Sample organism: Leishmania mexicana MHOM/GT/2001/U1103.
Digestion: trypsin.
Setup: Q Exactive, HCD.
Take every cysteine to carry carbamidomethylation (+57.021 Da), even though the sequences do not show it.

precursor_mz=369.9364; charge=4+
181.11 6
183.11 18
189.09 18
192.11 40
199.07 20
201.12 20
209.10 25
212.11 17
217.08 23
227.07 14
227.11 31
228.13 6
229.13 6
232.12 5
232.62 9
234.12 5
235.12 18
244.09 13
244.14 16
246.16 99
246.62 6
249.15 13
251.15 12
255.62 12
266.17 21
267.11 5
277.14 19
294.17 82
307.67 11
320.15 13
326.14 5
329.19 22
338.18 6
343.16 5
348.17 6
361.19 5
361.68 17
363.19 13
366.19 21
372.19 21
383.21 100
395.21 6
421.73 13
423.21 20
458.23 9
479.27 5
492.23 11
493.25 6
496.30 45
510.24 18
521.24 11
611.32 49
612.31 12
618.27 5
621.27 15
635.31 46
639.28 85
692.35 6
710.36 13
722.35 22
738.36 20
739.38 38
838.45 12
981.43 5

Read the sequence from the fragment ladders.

In neutral form, the 4+ precursor at m/z 369.9364 has a mass of 1475.716 Da.

y ladder as read from the C-terminus, with water plus a proton (19.018) as the base:
y2 246.16: +227.14 = possibly A + R, or L/I + N, or Q + V (order not shown)
y3 383.21: +137.05 = H
y4 496.30: +113.09 = L/I
y5 611.32: +115.02 = D
y6 739.38: +128.06 = Q
y7 838.45: +99.07 = V
Remaining mass between the last y ion and MH+: 638.27 = a gap (residues unknown)

b series, N-terminal residue first, counted from a proton (1.007):
b2 294.17: +293.16 = possibly H + R (order not shown)
b3 423.21: +129.04 = E
b4 510.24: +87.03 = S
b5 639.28: +129.04 = E
b6 738.36: +99.08 = V

Reading, N- to C-terminus: [293.16 Da]ESEVQDLH[227.14 Da] (unresolved stretches are given as masses). I and L are not distinguished.

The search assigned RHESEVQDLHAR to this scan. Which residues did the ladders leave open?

293.16 Da is RH, whose residues add up to 293.160.
227.14 Da is AR, whose residues add up to 227.138.
Total: 1475.723 Da calculated, 1475.716 Da from the precursor.

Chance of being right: 0.90
Annotation: 246.16 [y2], 383.21 [y3], 192.11 [y3²⁺], 496.30 [y4], 611.32 [y5], 739.38 [y6], 838.45 [y7], 294.17 [b2], 423.21 [b3], 212.11 [b3²⁺], 510.24 [b4], 255.62 [b4²⁺], 639.28 [b5], 320.15 [b5²⁺], 738.36 [b6], 229.13 [y2-NH3], 366.19 [y3-NH3], 479.27 [y4-NH3], 722.35 [y6-NH3], 361.19 [y6-H2O²⁺], 361.68 [y6-NH3²⁺], 277.14 [b2-NH3], 492.23 [b4-H2O], 246.62 [b4-H2O²⁺], 621.27 [b5-H2O], 266.17 [a2], 395.21 [a3], 710.36 [a6], 181.11 [internal-HA-CO], 189.09 [internal-ES-CO], 199.07 [internal-ES-H2O], 209.10 [internal-HA], 217.08 [internal-ES], 228.13 [internal-VQ], 244.09 [internal-QD], 251.15 [internal-LH], 267.11 [internal-HE]